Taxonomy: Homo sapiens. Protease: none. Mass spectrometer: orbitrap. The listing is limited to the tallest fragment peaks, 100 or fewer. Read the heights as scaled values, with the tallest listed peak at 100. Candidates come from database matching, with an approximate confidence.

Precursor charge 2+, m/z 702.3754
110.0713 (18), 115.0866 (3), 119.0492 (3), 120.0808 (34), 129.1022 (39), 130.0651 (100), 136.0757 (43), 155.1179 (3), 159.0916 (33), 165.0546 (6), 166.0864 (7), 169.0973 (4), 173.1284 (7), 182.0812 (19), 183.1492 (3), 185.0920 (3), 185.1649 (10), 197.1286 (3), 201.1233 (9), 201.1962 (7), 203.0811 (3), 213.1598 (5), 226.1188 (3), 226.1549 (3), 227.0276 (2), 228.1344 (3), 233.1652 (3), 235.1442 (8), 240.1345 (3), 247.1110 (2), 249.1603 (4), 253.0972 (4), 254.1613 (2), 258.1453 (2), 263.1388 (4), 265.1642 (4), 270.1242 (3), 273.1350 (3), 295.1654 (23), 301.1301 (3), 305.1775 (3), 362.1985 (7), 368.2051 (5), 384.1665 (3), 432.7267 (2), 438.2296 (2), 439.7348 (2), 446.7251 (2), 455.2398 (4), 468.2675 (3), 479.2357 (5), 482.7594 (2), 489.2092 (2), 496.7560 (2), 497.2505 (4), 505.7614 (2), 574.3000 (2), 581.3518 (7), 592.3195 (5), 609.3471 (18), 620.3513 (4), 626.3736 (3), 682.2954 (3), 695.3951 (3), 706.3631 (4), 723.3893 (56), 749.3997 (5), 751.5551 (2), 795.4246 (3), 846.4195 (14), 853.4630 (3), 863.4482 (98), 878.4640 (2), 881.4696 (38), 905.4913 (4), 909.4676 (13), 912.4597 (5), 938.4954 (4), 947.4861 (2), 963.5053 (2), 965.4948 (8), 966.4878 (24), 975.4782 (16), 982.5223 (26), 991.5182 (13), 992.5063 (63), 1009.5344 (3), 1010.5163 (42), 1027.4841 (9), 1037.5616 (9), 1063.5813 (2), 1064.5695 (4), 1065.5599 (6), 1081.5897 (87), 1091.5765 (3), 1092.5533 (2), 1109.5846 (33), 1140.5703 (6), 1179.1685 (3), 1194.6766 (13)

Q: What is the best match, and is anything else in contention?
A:
#1 NPRQINWTVLY, very high

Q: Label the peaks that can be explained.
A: imm. Y at 136.08; imm. W at 159.09; y1 at 182.08; y2 at 295.17; b5^2+ at 305.18; b6^2+ at 362.20; b3 at 368.21; b7-NH3^2+ at 446.73; b7^2+ at 455.24; b4-NH3 at 479.24; b8-H2O^2+ at 496.76; b8-NH3^2+ at 497.25; b8^2+ at 505.76; a5 at 581.35; b5-NH3 at 592.32; b5 at 609.35; a6 at 695.40; b6-NH3 at 706.36; b6 at 723.39; int. PRQINW at 795.42; a7 at 881.47; b7 at 909.47; a8 at 982.52; b8-H2O at 992.51; b8 at 1010.52; a9 at 1081.59; b9-H2O at 1091.58; b9-NH3 at 1092.55; b9 at 1109.58

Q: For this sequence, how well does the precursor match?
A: m/z calculated: 702.3751. Resulting error: +0.4 ppm.

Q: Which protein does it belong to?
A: Large ribosomal subunit protein eL24 (RPL24, P83731), residues 45 to 55.

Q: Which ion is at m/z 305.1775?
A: You are looking at b5^2+ at m/z 305.1775, which corresponds to the first 5 residues (NPRQI), charge 2+.

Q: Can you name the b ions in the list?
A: b3, b5, b6, b7, b8 and b9.